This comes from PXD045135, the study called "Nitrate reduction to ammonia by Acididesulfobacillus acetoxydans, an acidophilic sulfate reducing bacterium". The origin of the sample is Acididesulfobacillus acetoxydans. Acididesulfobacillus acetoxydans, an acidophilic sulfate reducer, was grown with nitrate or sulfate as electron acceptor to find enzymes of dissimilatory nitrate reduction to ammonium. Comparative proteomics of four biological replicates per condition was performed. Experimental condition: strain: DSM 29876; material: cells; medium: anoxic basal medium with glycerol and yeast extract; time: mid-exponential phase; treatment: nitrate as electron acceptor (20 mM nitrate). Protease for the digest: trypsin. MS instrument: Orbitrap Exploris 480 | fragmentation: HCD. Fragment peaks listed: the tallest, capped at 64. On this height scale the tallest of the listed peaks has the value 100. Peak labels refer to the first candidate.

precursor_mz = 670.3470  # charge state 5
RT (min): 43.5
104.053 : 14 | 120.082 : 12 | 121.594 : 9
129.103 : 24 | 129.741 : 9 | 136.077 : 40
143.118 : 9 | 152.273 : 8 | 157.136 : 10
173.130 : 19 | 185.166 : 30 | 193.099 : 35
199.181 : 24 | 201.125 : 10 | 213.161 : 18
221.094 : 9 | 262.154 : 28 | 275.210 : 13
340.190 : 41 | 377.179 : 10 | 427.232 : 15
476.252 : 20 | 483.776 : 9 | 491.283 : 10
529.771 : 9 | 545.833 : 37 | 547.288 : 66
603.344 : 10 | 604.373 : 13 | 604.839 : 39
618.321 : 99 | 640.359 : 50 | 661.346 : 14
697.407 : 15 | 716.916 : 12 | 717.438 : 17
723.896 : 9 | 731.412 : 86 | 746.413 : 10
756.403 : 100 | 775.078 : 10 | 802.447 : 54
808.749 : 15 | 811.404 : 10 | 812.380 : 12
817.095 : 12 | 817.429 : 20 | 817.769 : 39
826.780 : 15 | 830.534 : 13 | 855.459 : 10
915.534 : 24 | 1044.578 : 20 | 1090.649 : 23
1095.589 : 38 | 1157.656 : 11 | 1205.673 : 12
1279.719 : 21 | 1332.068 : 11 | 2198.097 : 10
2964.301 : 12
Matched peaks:
275.210,y2
491.283,y4
604.373,y5
717.438,y6
830.534,y7
1090.649,y9
545.833,y9 2+
1205.673,y10
603.344,y10 2+
716.916,y12 2+
221.094,b2
812.380,b7
129.103,y1-H2O
1044.578,y18-H2O 2+
1095.589,y19-NH3 2+
193.099,a2
104.053,immonium M
136.077,immonium Y
Candidates: {"GYISPYMITDTDKMEAVLNDPYILITDKK": "high, 90%"}
Mods: none
Formula: C151H239N33O48S2
Precursor error: +8.0 ppm
Matched intensity: 25%
Cleavages seen: 10 of 28
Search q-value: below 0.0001
Source protein: Chaperonin GroEL (groEL, A0A8S0XW11)
Location: 196-224
Protein's organism: Acididesulfobacillus acetoxydans
Precursor neutral mass: 3346.699 Da
Likely co-fragmented peptide: TRDNVGLPIELALAAVDSR (3+), giving y2 262.154, y3 377.179, y4 476.252, y5 547.288, y6 618.321, y7 731.412, b7 756.403, y8 802.447, y9 915.534, y11 1157.656